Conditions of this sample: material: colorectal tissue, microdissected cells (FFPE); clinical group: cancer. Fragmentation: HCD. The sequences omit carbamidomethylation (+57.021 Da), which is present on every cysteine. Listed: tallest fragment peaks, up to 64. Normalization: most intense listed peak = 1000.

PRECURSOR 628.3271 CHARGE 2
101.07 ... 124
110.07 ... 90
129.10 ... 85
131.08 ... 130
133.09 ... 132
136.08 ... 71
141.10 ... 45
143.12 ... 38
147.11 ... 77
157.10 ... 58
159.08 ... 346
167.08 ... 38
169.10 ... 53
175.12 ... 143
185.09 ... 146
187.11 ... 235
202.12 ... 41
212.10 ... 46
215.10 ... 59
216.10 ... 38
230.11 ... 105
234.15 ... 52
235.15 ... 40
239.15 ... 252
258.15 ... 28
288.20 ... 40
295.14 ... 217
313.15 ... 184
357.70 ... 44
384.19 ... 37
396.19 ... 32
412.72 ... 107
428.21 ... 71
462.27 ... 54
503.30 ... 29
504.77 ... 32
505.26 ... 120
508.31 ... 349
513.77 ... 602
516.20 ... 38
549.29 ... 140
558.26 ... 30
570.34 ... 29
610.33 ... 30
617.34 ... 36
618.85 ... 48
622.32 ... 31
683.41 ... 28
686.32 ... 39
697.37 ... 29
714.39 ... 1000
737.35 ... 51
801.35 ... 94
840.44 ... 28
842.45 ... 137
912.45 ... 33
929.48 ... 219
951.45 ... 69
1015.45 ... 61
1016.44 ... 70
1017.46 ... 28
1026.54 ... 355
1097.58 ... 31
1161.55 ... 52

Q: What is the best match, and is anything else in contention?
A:
#1 SAAPSQPNSQIR (prob. 0.99)

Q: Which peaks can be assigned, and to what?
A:
mz,ion
101.07,imm(Q)
131.08,a2
141.10,internal AP-CO
157.10,internal PS-CO
159.08,b2
167.08,internal PS-H2O
169.10,internal AP
175.12,y1
185.09,internal PS
202.12,a3
212.10,b3-H2O
216.10,internal SQ
230.11,b3
288.20,y2
295.14,internal PSQ-H2O
313.15,internal PSQ
357.70,y6++
396.19,b5-H2O
412.72,y7-H2O++
503.30,y4
504.77,y9-H2O++
505.26,y9-NH3++
513.77,y9++
549.29,y10++
617.34,y5
697.37,y6-NH3
714.39,y6
842.45,y7
912.45,y8-NH3
929.48,y8
1026.54,y9
1097.58,y10

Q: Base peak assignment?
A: The peak at m/z 714.39 is y6: the last 6 residues (PNSQIR), charge 1+.